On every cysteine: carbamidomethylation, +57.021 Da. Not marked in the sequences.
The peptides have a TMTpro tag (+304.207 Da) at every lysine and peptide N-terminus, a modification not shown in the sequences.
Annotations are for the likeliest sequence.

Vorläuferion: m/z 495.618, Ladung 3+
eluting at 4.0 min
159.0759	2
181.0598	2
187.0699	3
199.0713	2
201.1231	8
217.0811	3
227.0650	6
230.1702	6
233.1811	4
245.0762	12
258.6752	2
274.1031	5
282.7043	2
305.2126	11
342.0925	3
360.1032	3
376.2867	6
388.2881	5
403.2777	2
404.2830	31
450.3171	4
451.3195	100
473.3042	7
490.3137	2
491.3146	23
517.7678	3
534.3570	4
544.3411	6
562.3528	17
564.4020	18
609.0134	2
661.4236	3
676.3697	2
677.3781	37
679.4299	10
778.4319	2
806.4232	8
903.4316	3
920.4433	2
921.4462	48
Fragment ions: 451.32 y1, 564.40 y2, 282.70 y2^2+, 679.43 y3, 404.28 b1, 491.31 b2, 562.35 b3, 677.38 b4, 806.42 b5, 921.45 b6, 661.42 y3-18, 473.30 b2-18, 544.34 b3-18, 903.43 b6-18, 376.29 a1, 534.36 a3, 159.08 internal-SA, 187.07 internal-AD, 217.08 internal-DE-28, 227.07 internal-DE-18, 245.08 internal-DE, 274.10 internal-SAD, 342.09 internal-DED-18, 360.10 internal-DED, 305.21 cleaved tag
Assignment: VSADEDLK
Probability correct: 98%
Intensity explained: 89%
Backbone bonds with an ion: 7 of 7
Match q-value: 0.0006
Source protein: Sorting nexin-6 (SNX6, Q9UNH7)
Location: 284-291
Protein's organism: Homo sapiens
Precursor neutral mass: 1483.832 Da
Order not fixed by the main ion series: none

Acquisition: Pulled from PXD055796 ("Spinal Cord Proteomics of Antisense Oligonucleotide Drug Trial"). Sample origin: Homo sapiens. Enzyme used for proteolysis: trypsin. Precursors were fragmented using HCD; instrument: Orbitrap Astral.